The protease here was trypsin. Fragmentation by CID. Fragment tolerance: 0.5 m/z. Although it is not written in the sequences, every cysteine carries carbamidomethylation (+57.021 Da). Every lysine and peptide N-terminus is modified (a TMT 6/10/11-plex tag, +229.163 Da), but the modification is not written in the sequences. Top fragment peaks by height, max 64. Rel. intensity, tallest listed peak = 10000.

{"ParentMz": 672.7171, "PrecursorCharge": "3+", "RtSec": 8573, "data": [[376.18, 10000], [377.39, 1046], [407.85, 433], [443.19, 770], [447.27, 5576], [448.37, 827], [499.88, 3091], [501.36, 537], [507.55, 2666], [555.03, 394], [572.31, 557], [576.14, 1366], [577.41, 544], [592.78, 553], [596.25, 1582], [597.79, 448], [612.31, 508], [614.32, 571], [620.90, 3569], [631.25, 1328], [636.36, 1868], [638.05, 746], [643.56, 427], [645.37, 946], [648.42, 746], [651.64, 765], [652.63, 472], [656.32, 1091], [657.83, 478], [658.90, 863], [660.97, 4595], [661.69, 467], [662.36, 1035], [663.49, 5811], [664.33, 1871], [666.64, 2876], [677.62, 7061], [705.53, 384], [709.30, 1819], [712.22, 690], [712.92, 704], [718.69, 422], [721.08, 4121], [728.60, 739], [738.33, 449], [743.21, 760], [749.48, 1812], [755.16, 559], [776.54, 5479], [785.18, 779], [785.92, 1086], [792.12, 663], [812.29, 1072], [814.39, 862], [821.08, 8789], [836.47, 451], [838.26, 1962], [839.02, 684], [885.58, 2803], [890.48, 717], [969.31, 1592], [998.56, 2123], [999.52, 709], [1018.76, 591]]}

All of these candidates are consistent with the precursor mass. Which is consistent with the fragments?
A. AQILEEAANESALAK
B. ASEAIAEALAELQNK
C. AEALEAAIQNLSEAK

It's C: AEALEAAIQNLSEAK. In terms of matched b and y ions, the counts are 5 for A, 1 for B and 13 for C.

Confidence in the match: 0.99
Fragment assignments: 376.18 -> y(1), 443.19 -> b(7)++, 447.27 -> y(2), 448.37 -> y(2) M+1, 499.88 -> b(8)++, 501.36 -> b(3), 576.14 -> y(3), 596.25 -> b(4)-H2O, 614.32 -> b(4), 620.90 -> b(10)++, 645.37 -> y(4)-H2O, 663.49 -> y(4), 664.33 -> y(4) M+1, 677.62 -> b(11)++, 721.08 -> b(12)++, 749.48 -> y(12)-H2O++, 776.54 -> y(5), 814.39 -> b(6), 821.08 -> b(14)++, 885.58 -> b(7), 890.48 -> y(6), 998.56 -> b(8), 999.52 -> b(8) M+1, 1018.76 -> y(7)